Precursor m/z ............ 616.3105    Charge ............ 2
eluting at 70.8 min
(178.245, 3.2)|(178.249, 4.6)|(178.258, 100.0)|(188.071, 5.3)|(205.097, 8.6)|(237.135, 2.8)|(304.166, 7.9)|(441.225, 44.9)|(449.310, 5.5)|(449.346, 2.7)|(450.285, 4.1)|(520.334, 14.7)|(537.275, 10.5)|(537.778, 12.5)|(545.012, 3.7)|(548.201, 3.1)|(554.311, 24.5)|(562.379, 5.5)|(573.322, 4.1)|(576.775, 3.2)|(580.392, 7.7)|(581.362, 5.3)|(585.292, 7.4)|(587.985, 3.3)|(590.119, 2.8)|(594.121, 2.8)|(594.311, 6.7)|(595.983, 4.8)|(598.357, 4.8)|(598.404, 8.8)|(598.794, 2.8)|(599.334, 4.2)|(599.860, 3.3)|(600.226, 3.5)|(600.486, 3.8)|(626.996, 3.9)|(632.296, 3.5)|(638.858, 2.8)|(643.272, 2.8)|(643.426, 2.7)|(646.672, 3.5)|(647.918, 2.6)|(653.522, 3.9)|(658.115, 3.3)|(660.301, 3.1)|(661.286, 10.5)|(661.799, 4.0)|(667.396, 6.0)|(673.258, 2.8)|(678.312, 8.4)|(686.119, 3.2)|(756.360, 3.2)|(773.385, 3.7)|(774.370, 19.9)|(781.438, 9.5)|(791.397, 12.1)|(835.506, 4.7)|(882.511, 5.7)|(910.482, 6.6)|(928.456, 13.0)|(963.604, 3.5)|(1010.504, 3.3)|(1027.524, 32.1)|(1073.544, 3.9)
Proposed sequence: GTYENLIHVW 99%
PTMs: none | Precursor error: +2.5 ppm | Intensity explained: 46% | Cleavages seen: 8 of 9 | Species: Homo sapiens | Neutral mass: 1230.606 Da | Residues the ladder does not order: G1-T2
Labelled peaks: 205.097 is y_1 | 237.135 is int(HV) | 304.166 is y_2 | 441.225 is y_3 | 537.275 is y_8²⁺ | 537.778 is y_8²⁺ 13C | 548.201 is b_5-NH3 | 554.311 is y_4 | 660.301 is b_6-H2O | 661.286 is b_6-NH3 | 667.396 is y_5 | 678.312 is b_6 | 773.385 is b_7-H2O | 774.370 is b_7-NH3 | 781.438 is y_6 | 791.397 is b_7 | 910.482 is y_7 | 928.456 is b_8 | 1010.504 is b_9-NH3 | 1027.524 is b_9 | 1073.544 is y_8

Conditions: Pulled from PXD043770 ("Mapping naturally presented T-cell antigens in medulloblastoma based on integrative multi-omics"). In terms of species, the sample is from Homo sapiens. No protease step here; the peptides were measured undigested. Mass spectrometer: Orbitrap Fusion Lumos. Fragmentation method: CID.